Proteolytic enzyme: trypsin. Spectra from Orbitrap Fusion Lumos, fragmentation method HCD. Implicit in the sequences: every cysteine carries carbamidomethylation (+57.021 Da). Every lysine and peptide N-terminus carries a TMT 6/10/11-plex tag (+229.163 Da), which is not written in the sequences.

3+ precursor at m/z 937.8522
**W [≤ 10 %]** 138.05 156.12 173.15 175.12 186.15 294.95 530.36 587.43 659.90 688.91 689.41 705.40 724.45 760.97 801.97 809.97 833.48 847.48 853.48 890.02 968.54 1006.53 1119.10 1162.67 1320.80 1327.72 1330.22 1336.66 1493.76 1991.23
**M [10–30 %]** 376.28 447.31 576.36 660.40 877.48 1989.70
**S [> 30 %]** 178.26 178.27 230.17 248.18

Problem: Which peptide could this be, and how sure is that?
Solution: KKMEDGVGCLETAEEAK 99%

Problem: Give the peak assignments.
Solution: y1 (376.28), y2 (447.31), y3 (576.36), y4 (705.40), y6 (877.48), y7 (1006.53), y10 (1336.66), b1 (587.43), b5++ (660.40), b6++ (688.91), whole tag (230.17), b6++ iso1 (689.41)

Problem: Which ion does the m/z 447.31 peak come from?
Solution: Ion: y2. m/z: 447.31. Corresponds to the last 2 residues (AK), charge 1+.

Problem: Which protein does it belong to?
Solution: Myosin-9 (H671_2g5970, A0A061IEH1), residues 1400 to 1416 (shared; other genes: 2).

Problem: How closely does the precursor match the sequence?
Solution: Using the theoretical m/z of 937.8516, one obtains an error of +0.6 ppm.

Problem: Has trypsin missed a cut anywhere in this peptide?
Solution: The enzyme failed to cut after K1 and K2, giving a count of 2.